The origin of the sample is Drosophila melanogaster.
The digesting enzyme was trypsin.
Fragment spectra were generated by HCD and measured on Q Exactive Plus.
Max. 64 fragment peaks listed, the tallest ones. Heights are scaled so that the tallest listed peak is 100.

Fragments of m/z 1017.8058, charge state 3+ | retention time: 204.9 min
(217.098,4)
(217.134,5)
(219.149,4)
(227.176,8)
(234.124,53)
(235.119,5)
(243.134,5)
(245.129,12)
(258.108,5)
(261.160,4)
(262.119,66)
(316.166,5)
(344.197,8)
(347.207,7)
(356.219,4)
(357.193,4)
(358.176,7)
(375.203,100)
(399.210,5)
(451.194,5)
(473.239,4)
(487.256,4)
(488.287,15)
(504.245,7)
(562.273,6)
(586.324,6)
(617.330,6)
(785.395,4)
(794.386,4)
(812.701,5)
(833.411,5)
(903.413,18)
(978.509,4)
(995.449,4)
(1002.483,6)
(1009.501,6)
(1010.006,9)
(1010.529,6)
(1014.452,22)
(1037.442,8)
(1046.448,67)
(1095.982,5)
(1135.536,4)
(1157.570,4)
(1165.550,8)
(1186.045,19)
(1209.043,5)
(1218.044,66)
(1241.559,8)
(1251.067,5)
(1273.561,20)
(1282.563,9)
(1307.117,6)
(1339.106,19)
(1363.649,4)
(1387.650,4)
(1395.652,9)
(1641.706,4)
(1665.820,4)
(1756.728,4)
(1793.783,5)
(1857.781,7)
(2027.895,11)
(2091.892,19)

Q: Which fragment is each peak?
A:
m/z 375.20: b3
m/z 1046.45: y16^2
m/z 262.12: b2
m/z 1218.04: y19^2
m/z 234.12: a2
m/z 1014.45: y16-CH4SO^2
m/z 1273.56: y20-H2O^2
m/z 1339.11: y21^2
m/z 2091.89: y16
m/z 1186.05: y19-CH4SO^2
m/z 903.41: y6
m/z 488.29: b4
m/z 245.13: PF internal
m/z 2027.90: y16-CH4SO
m/z 1282.56: y20^2
m/z 1395.65: y22^2
m/z 1037.44: y16-H2O^2
m/z 344.20: PFV internal
m/z 1165.55: y8
m/z 227.18: II internal
m/z 358.18: b3-NH3
m/z 1857.78: y14
m/z 347.21: a3
m/z 1002.48: y7
m/z 562.27: y4
m/z 1307.12: y21-CH4SO^2
m/z 617.33: b5
m/z 399.21: y3
m/z 451.19: PHTD internal
m/z 243.13: IE internal
m/z 217.13: PF-CO internal
m/z 1095.98: y17^2
m/z 1209.04: y19-H2O^2
m/z 235.12: PH internal
m/z 1793.78: y14-CH4SO
m/z 487.26: IEPF internal
m/z 473.24: EPFV internal
m/z 1641.71: y12
m/z 1756.73: y13
m/z 261.16: FI internal
m/z 357.19: b3-H2O
m/z 1363.65: y22-CH4SO^2
m/z 356.22: IIE internal

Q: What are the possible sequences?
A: NFIIEPFVPHTDAEEM[Oxidation]YVC[Nethylmaleimide]IYSHR
Confidence: 0.99

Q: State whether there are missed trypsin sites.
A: Zero missed sites.